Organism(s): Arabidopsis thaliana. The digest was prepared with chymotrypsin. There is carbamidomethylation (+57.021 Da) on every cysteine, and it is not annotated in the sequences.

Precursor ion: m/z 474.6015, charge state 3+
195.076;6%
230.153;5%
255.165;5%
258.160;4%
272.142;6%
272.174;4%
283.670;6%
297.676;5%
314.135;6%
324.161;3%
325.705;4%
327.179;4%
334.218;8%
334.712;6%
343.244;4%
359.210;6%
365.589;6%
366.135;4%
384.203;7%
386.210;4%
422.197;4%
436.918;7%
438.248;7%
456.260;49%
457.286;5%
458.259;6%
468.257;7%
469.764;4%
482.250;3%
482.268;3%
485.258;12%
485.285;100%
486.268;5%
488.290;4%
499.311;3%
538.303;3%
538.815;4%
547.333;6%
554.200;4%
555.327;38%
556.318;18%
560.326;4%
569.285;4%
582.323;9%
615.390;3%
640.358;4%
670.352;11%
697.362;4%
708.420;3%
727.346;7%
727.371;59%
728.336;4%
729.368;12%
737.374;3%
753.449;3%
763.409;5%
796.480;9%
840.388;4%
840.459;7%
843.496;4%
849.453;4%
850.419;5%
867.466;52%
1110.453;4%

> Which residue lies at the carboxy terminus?
That is arginine (R).

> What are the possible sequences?
TRLNPIGDVPSPR (confidence 0.99)

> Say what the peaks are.
b4 485.285
y7 727.371
b8 867.466
y4 456.260
y5 555.327
y6 670.352
y4-H2O 438.248
y8 840.459
b4-NH3 468.257
y3 359.210
a4 457.286
a3 343.244
b8-H2O 849.453
b2 258.160
y2 272.174
y5-NH3 538.303

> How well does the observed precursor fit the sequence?
The m/z calculates to 474.6002, so the error is +2.8 ppm.